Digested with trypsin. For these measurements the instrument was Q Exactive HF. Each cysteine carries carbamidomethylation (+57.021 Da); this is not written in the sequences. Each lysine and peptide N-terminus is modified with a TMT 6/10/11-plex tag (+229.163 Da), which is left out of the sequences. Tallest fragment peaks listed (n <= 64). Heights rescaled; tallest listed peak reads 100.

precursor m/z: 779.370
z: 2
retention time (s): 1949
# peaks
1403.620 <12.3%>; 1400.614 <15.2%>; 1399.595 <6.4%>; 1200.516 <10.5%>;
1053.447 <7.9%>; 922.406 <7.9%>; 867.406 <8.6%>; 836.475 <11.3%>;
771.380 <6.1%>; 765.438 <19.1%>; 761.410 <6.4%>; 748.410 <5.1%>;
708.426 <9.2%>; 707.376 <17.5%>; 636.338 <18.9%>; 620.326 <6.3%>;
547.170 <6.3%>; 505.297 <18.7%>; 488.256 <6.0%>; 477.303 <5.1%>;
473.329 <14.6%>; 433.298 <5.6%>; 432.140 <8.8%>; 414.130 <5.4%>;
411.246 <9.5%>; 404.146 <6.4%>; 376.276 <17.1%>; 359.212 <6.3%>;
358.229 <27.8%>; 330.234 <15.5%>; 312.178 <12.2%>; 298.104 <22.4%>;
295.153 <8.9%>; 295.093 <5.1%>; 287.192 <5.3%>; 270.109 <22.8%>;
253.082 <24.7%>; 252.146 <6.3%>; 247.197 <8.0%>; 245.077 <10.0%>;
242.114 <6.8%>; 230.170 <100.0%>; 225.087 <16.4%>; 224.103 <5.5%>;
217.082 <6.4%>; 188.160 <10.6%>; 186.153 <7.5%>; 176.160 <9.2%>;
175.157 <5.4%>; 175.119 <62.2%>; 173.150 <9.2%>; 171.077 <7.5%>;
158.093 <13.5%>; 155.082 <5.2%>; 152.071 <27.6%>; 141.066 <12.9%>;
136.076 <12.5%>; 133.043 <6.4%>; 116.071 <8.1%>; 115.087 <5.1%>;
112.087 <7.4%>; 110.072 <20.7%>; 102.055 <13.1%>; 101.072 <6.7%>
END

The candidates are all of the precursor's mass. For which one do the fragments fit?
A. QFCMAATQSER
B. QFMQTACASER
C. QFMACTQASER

C - QFMACTQASER.

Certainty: highly likely
Peak labels:
m/z 101.072: Imm-Q
m/z 102.055: Imm-E
m/z 112.087: Imm-R-17
m/z 133.043: Imm-C(cam)
m/z 158.093: y1-17
m/z 175.119: y1
m/z 230.170: intact tag
m/z 330.234: a1
m/z 358.229: b1
m/z 477.303: a2
m/z 505.297: b2
m/z 636.338: b3
m/z 707.376: b4
m/z 867.406: b5
m/z 922.406: y8
m/z 1053.447: y9
m/z 1200.516: y10